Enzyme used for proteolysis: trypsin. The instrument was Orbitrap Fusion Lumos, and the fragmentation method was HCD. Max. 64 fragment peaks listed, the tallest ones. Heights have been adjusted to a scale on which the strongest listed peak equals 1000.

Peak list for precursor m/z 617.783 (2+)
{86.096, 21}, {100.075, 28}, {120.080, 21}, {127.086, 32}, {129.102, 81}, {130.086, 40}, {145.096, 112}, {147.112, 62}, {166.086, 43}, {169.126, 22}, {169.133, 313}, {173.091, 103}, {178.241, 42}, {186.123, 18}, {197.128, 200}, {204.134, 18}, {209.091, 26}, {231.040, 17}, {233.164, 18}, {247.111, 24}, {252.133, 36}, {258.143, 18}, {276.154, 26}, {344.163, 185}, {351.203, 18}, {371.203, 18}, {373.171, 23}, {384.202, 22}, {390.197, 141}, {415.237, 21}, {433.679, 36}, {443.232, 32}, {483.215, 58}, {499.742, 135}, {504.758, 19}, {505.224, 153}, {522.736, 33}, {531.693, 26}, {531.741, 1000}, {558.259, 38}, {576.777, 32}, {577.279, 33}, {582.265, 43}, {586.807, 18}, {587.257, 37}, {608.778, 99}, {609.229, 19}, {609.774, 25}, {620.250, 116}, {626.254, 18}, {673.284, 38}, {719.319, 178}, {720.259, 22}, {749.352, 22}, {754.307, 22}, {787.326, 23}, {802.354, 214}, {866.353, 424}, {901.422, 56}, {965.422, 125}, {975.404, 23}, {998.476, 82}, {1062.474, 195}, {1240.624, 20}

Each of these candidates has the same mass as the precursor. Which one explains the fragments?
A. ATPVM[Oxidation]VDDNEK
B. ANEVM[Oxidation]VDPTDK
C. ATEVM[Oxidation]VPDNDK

Choice A, ATPVM[Oxidation]VDDNEK.

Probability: 99%
Peak labels:
129.102 y1-H2O
130.086 y1-NH3
145.096 a2
147.112 y1
169.133 PV-CO internal
173.091 b2
197.128 PV internal
247.111 VM[Oxidation] internal
252.133 b3-H2O
258.143 y2-H2O
276.154 y2
344.163 PVM[Oxidation] internal
351.203 b4-H2O
373.171 y3-NH3
390.197 y3
433.679 y7(2+)
443.232 PVM[Oxidation]V internal
483.215 y8(2+)
499.742 y9-CH4SO(2+)
505.224 y4
522.736 y9-H2O(2+)
531.741 y9(2+)
558.259 PVM[Oxidation]VD internal
582.265 y10(2+)
608.778 precursor-H2O(2+)
620.250 y5
673.284 PVM[Oxidation]VDD internal
719.319 y6
802.354 y7-CH4SO
866.353 y7
901.422 y8-CH4SO
965.422 y8
998.476 y9-CH4SO
1062.474 y9